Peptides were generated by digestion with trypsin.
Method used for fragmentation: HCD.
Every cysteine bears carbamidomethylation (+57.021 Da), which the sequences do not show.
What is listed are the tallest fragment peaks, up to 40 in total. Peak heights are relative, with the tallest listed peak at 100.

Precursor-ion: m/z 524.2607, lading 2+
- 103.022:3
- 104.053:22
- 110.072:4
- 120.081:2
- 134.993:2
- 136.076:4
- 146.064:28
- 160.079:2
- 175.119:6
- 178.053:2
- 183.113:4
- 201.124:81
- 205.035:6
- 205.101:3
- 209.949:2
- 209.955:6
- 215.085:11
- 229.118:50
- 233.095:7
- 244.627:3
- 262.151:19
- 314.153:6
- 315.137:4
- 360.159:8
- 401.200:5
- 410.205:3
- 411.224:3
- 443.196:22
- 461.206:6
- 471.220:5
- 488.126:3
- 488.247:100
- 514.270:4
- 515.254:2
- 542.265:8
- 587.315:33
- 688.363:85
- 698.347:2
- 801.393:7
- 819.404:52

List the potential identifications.
DLMTVPESR, high

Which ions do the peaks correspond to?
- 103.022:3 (n/a)
- 104.053:22 (imm M)
- 110.072:4 (n/a)
- 120.081:2 (n/a)
- 134.993:2 (n/a)
- 136.076:4 (n/a)
- 146.064:28 (n/a)
- 160.079:2 (n/a)
- 175.119:6 (y1)
- 178.053:2 (n/a)
- 183.113:4 (n/a)
- 201.124:81 (a2)
- 205.035:6 (n/a)
- 205.101:3 (internal MT-CO)
- 209.949:2 (n/a)
- 209.955:6 (n/a)
- 215.085:11 (internal MT-H2O)
- 229.118:50 (b2)
- 233.095:7 (internal MT)
- 244.627:3 (y4²⁺)
- 262.151:19 (y2)
- 314.153:6 (n/a)
- 315.137:4 (n/a)
- 360.159:8 (b3)
- 401.200:5 (y7-H2O²⁺)
- 410.205:3 (y7²⁺)
- 411.224:3 (n/a)
- 443.196:22 (b4-H2O)
- 461.206:6 (b4)
- 471.220:5 (y4-NH3)
- 488.126:3 (n/a)
- 488.247:100 (y4)
- 514.270:4 (n/a)
- 515.254:2 (precursor-H2O²⁺)
- 542.265:8 (b5-H2O)
- 587.315:33 (y5)
- 688.363:85 (y6)
- 698.347:2 (n/a)
- 801.393:7 (y7-H2O)
- 819.404:52 (y7)

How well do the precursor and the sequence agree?
Since the calculated m/z is 524.2606, the error works out to +0.2 ppm.

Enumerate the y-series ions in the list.
y1, y2, y4, y5, y6 and y7.